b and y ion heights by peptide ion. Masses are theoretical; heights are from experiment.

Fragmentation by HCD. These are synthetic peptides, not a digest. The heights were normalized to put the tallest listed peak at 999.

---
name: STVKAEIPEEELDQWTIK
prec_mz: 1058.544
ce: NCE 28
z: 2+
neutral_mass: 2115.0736
mass_to_charge: [147.113, 189.087, 260.197, 288.155, 361.245, 416.250, 487.287, 547.324, 616.330, 675.382, 729.414, 790.409, 903.493, 914.970, 928.949, 964.504, 1032.536, 1161.579, 1387.674, 1441.706, 1500.758, 1629.801, 1700.838]
rel_int: [40, 20, 40, 20, 40, 40, 160, 40, 300, 120, 500, 40, 20, 120, 20, 20, 40, 40, 999, 20, 140, 100, 160]
assignment: ["y1", "b2", "y2", "b3", "y3", "b4", "b5", "y4", "b6", "y5", "b7", "y6", "y7", "y15^2", "b16^2", "y16^2", "y8", "y9", "y11", "b13", "y12", "y13", "y14"]

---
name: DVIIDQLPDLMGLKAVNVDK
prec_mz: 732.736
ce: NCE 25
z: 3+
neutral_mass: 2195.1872
mass_to_charge: [147.113, 215.103, 262.140, 328.187, 441.271, 574.320, 594.344, 645.357, 684.356, 700.384, 756.926, 797.440, 811.945, 820.956, 878.469, 935.011, 943.557, 991.553, 1074.598, 1187.682, 1302.709, 1399.761]
rel_int: [30, 270, 10, 310, 60, 10, 20, 40, 30, 569, 170, 30, 20, 200, 999, 829, 30, 230, 30, 20, 10, 120]
assignment: ["y1", "b2", "y2", "b3", "b4", "y5", "y11^2", "y6", "b6", "y13^2", "y14^2", "b7", "b15^2", "y15^2", "y16^2", "y17^2", "y9", "y18^2", "y10", "y11", "y12", "y13"]

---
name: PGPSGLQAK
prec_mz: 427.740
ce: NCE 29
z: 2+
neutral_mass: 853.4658
mass_to_charge: [147.113, 155.081, 218.150, 252.134, 339.166, 346.208, 350.703, 379.214, 396.188, 459.293, 509.272, 516.314, 603.346, 637.330, 700.399, 708.367, 757.420]
rel_int: [270, 290, 130, 10, 30, 80, 549, 50, 30, 30, 50, 190, 360, 50, 460, 20, 999]
assignment: ["y1", "b2", "y2", "b3", "b4", "y3", "y7^2", "y8^2", "b5", "y4", "b6", "y5", "y6", "b7", "y7", "b8", "y8"]

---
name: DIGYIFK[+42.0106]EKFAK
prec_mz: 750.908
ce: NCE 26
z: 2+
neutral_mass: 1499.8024
mass_to_charge: [147.113, 218.150, 229.118, 286.140, 365.218, 449.203, 470.269, 493.313, 526.811, 562.287, 568.803, 608.342, 622.356, 636.853, 693.395, 709.356, 792.461, 879.461, 939.530, 1008.504, 1052.614, 1136.599, 1215.677, 1272.699, 1283.667, 1354.704]
rel_int: [110, 100, 170, 320, 130, 350, 30, 110, 120, 110, 10, 230, 120, 999, 320, 40, 190, 50, 679, 50, 500, 20, 60, 320, 80, 100]
assignment: ["y1", "y2", "b2", "b3", "y3", "b4", "y7^2", "y4", "y8^2", "b5", "b9^2", "y9^2", "y5", "y10^2", "y11^2", "b6", "y6", "b7", "y7", "b8", "y8", "b9", "y9", "y10", "b10", "b11"]